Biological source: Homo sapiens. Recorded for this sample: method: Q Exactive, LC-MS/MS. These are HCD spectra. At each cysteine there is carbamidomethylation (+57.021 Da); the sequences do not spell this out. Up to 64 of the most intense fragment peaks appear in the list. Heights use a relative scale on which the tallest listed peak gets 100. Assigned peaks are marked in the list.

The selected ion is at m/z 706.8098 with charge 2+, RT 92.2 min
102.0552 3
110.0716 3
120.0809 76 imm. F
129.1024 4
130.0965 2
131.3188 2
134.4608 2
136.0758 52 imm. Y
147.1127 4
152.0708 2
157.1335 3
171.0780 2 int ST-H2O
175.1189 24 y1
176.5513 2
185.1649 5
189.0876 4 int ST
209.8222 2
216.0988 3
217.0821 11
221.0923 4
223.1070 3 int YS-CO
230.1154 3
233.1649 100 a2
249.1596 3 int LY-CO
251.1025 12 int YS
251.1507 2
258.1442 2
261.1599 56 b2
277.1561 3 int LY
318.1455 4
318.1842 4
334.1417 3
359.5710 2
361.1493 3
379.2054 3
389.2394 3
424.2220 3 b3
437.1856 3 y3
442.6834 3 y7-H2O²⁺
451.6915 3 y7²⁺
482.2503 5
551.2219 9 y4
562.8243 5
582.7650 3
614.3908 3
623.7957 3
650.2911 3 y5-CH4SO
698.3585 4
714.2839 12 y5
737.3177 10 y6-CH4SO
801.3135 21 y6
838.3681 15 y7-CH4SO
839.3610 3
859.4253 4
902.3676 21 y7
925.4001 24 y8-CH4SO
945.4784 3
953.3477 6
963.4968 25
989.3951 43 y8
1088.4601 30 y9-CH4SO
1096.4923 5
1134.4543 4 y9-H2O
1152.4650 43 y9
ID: FLYSTSYNM(+15.99)DR (confidence 99%)
Mods: oxidation on M9
Precursor mass error: -2.0 ppm
Intensity explained: 80%
Species: Homo sapiens